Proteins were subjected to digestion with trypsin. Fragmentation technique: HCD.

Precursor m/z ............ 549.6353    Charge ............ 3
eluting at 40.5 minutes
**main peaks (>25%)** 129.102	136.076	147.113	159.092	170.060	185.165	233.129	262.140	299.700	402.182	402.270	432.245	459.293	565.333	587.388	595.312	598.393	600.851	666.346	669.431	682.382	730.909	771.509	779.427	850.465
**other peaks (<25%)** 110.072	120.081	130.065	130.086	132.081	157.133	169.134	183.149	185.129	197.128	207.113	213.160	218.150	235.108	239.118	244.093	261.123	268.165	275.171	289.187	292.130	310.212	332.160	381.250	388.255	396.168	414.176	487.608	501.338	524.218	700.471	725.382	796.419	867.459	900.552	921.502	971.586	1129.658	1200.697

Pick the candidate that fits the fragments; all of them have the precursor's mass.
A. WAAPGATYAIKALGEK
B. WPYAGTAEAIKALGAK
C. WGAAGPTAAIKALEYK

WPYAGTAEAIKALGAK (B). Compare the matched b and y ions: 2 for A, 16 for B and 2 for C.

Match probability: 99%
Assigned peaks: 129.10 y_1-H2O; 130.09 y_1-NH3; 136.08 Y immonium; 147.11 y_1; 159.09 W immonium; 218.15 y_2; 275.17 y_3; 292.13 int. YAG; 332.16 int. PYA; 388.26 y_4; 459.29 y_5; 487.61 y_15^3; 565.33 y_12^2; 587.39 y_6; 600.85 y_13^2; 682.38 y_14^2; 700.47 y_7; 730.91 y_15^2; 771.51 y_8; 900.55 y_9; 971.59 y_10; 1129.66 y_12; 1200.70 y_13